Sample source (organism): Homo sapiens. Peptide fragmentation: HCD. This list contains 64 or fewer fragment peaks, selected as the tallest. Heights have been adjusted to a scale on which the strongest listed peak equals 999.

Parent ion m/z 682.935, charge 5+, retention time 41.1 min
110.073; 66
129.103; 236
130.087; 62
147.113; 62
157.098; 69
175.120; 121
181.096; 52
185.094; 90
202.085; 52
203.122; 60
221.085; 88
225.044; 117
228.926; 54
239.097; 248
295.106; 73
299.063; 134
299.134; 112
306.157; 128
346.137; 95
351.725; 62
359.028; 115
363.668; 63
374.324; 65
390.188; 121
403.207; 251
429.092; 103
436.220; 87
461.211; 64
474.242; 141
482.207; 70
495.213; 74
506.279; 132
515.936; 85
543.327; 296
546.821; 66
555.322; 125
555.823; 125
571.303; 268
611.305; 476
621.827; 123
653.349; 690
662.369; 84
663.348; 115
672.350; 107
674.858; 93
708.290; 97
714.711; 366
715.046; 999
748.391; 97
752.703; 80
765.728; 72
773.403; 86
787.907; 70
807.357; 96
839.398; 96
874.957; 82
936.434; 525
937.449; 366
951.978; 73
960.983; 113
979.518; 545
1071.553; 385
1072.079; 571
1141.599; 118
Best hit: (ac)-C(cam)HNQQVNSASTPSPEQLRPGDLILDHAGGNR, 0.90
Theoretical neutral mass: 3409.6182 Da
Bond coverage: 8 of 30
Protein match: Uracil phosphoribosyltransferase homolog (UPRT, Q96BW1)
Position in protein: 13-43
Species: Homo sapiens
Observed mass: 3409.639 Da
Matched peaks: 175.120 y_1, 403.207 y_4, 474.242 y_5, 611.305 y_6, 306.157 y_6^2, 363.668 y_7^2, 979.518 y_18^2, 653.349 y_18^3, 1071.553 y_20^2, 714.711 y_20^3, 748.391 y_21^3, 110.073 imm(H)